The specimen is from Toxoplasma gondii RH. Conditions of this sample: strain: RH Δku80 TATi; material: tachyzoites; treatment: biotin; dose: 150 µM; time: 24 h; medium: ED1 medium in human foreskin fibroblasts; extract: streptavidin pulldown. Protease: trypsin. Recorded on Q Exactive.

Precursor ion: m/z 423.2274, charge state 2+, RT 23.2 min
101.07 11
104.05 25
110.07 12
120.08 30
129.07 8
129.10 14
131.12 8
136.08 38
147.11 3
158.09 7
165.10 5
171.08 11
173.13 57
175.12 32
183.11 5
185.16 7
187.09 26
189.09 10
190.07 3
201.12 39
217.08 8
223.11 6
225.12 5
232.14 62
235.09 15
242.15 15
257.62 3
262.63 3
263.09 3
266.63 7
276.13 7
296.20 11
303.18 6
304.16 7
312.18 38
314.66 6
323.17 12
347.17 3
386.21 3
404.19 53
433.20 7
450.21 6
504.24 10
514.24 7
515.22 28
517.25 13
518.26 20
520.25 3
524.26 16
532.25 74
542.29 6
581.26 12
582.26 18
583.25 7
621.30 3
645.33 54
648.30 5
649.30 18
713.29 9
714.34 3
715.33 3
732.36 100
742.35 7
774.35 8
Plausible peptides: {"ISIQGDGR": "near certain, 99%"}
Mods: none; Theoretical neutral mass: 844.4403 Da; Mass error: -0.0 ppm; Matched intensity: 55%; Backbone bonds with an ion: 7 of 7; Measured neutral mass: 844.440 Da
Assignments:
y7: 732.36
y5: 532.25
y2: 232.14
a2: 173.13
y6: 645.33
y4: 404.19
b2: 201.12
y1: 175.12
y5-NH3: 515.22
int(IQ): 242.15
y6++: 323.17
Imm-Q: 101.07
b3-H2O: 296.20
y5++: 266.63
y5-H2O: 514.24
y1-NH3: 158.09
y6-NH3++: 314.66
b2-H2O: 183.11
y5-H2O++: 257.62
y7-NH3: 715.33
y3: 347.17